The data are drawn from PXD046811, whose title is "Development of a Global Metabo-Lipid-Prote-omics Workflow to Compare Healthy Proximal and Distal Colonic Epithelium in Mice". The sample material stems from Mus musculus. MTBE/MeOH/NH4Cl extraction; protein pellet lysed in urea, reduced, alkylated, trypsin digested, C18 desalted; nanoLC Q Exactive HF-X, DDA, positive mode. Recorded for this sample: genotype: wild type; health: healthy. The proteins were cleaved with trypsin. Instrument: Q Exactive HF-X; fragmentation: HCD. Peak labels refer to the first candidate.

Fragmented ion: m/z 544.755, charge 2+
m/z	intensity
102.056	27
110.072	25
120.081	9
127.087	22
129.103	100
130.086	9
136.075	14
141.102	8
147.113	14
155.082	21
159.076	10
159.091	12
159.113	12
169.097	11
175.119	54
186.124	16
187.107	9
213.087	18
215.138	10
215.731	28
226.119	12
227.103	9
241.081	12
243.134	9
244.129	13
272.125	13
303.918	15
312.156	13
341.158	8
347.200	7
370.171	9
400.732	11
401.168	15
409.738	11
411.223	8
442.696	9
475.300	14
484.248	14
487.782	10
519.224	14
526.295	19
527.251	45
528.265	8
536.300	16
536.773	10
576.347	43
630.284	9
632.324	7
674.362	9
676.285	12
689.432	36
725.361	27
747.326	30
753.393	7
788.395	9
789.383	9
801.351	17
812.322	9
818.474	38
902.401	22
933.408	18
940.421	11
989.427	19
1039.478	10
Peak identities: 102.056 E immonium, 136.075 Y immonium, 159.113 a2, 169.097 b2-H2O, 175.119 y1, 187.107 b2, 442.696 y7-H2O++, 630.284 y4, 801.351 y6, 902.401 y7, 989.427 y8
Possible sequences:
1. VSTGNYEYR, probability 99%
PTMs: none
Formula: C47H69N13O17
Monoisotopic mass: 1087.4934 Da
Intensity explained: 19%
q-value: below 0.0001
Order taken from the database: G4-N5, Y6-Y8